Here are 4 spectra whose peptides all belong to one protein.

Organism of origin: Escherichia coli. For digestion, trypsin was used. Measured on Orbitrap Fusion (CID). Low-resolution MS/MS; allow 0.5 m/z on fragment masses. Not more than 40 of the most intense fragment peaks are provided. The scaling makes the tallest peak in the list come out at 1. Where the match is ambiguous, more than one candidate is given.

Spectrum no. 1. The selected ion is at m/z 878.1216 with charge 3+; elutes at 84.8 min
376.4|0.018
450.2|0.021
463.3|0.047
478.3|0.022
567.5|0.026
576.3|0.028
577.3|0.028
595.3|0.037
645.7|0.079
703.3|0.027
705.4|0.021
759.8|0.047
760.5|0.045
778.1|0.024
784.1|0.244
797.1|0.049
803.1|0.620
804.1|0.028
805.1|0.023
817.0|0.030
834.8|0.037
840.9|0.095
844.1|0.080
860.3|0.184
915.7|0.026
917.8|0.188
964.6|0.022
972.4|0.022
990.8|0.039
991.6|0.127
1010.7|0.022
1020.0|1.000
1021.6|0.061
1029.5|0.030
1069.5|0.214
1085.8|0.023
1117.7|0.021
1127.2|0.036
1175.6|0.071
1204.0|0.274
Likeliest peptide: LLGPDVGFDSINDRPMAEELSK[TMT6plex]
Est. probability: 0.99
What each peak is:
376.4  y1
463.3  y2
576.3  y3
705.4  y4
759.8  y11^2
860.3  y13^2
917.8  y14^2
1069.5  y17^2
784.1  y19^3
1204.0  y20^2
803.1  y20^3
840.9  y21^3
595.3  b6
964.6  b18^2
478.3  b5-H2O
1020.0  y16^2 or b19-H2O^2

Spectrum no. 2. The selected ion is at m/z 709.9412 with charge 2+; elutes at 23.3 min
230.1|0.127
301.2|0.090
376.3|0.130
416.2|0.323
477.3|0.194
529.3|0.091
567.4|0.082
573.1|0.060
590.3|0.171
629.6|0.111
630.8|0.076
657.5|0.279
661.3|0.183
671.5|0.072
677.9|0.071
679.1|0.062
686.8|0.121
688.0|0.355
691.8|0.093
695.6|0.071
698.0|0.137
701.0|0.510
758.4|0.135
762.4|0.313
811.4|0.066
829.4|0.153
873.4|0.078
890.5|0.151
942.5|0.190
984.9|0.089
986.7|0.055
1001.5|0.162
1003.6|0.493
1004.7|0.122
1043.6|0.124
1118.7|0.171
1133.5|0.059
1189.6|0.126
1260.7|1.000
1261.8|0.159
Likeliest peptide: [TMT6plex]-ADLQTALTK[TMT6plex]
Est. probability: 0.99
What each peak is:
376.3  y1
477.3  y2
590.3  y3
661.3  y4
762.4  y5
890.5  y6
1003.6  y7
1118.7  y8
301.2  b1
416.2  b2
529.3  b3
657.5  b4
758.4  b5
829.4  b6
942.5  b7
1043.6  b8
873.4  y6-NH3
986.7  y7-NH3
811.4  b6-H2O
701.0  prec-H2O^2
1004.7  y7 M+1

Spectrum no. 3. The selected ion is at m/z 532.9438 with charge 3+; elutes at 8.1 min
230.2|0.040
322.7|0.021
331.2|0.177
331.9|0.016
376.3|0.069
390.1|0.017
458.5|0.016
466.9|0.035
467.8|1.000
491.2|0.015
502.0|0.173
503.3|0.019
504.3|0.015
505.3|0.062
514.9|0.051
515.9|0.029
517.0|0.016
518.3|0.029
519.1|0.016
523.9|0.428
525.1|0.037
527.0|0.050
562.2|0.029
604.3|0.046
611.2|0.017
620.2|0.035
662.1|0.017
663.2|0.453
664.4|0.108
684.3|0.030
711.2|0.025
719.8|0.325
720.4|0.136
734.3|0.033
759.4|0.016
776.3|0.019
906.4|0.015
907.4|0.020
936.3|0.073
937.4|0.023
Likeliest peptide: [TMT6plex]-C[Carbamidomethyl]TGDASDREK[TMT6plex]
Est. probability: 0.99
What each peak is:
376.3  y1
505.3  y2
331.2  y3^2
467.8  y6^2
604.3  y9^2
390.1  b1
491.2  b2
663.2  b4
734.3  b5
936.3  b7
527.0  prec-H2O^3
664.4  b4 M+1
937.4  b7 M+1

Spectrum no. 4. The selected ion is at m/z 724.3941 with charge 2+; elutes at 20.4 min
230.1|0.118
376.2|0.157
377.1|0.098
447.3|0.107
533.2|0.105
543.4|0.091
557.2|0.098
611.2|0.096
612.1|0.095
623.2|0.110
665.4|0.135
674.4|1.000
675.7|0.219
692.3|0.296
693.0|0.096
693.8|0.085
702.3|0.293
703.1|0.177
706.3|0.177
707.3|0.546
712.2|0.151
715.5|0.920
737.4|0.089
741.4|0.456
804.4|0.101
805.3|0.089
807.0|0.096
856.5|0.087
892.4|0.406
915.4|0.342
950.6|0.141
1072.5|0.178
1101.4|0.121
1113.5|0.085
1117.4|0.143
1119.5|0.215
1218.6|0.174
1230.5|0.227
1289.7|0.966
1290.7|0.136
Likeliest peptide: [TMT6plex]-TFNDYMAK[TMT6plex]
Est. probability: 0.99
What each peak is:
376.2  y1
447.3  y2
741.4  y4
856.5  y5
1117.4  y7
707.3  b4
1072.5  b7
715.5  prec-H2O^2

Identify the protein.
Uronate isomerase (uxaC, Q8XAI7).

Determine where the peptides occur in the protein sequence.
CTGDASDREK (75-84), TFNDYMAK (196-203), ADLQTALTK (216-224), LLGPDVGFDSINDRPMAEELSK (311-332).

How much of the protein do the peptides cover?
Residue count: 49 covered of 470 total (10%).